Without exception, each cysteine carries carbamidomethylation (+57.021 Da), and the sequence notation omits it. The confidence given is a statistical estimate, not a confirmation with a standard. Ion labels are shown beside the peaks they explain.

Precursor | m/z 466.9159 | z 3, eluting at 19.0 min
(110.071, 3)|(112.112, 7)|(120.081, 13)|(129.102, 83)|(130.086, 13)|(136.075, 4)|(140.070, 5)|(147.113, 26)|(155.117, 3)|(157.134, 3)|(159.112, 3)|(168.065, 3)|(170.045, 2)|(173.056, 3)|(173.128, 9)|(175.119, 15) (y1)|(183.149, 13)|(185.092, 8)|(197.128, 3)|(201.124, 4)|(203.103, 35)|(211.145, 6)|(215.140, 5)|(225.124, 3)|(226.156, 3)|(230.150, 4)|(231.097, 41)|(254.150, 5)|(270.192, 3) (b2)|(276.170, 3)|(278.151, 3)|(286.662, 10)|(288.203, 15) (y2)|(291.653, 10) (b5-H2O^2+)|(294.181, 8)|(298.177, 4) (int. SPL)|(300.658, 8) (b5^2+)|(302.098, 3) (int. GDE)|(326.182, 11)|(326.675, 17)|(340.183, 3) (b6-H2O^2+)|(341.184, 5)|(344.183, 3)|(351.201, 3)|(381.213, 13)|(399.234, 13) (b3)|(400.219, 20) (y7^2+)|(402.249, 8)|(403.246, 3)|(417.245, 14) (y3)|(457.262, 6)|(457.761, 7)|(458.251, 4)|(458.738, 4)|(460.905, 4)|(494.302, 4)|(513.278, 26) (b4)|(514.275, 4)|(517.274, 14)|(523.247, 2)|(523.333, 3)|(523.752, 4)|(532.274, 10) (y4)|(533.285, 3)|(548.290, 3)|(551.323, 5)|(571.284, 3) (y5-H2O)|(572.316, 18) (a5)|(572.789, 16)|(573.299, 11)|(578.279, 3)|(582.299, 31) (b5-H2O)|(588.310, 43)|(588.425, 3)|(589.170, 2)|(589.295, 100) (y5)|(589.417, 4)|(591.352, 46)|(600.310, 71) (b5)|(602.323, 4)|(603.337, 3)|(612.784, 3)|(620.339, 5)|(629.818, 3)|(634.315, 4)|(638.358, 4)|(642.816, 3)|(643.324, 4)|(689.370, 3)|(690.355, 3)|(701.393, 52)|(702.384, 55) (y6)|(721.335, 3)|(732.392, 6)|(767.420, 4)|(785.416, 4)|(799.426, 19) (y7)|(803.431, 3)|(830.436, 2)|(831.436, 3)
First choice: RLENSPLGDEIR
Match confidence: very high
Modified residues: none
Chemical formula: C58H99N19O21
Error: -0.3 ppm
Share of listed intensity explained: 38%
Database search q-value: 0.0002
Neutral mass: 1397.726 Da
Residues whose order the peaks leave open: R1-L2
Further peaks fit a co-eluting peptide: TEIADLNR/2 at m/z 466.25, with 231.097 (b2); 344.183 (b3); 402.249 (y3); 517.274 (y4); 588.310 (y5); 701.393 (y6); 830.436 (y7)

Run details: Sample organism: Scophthalmus maximus. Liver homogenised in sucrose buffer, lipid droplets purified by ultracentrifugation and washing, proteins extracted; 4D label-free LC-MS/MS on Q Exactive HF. Conditions of this sample: material: liver lipid droplets; time: 48 hours post-injection; treatment: PBS injection (control). The protease here was trypsin. Fragment spectra were generated by HCD and measured on Q Exactive HF.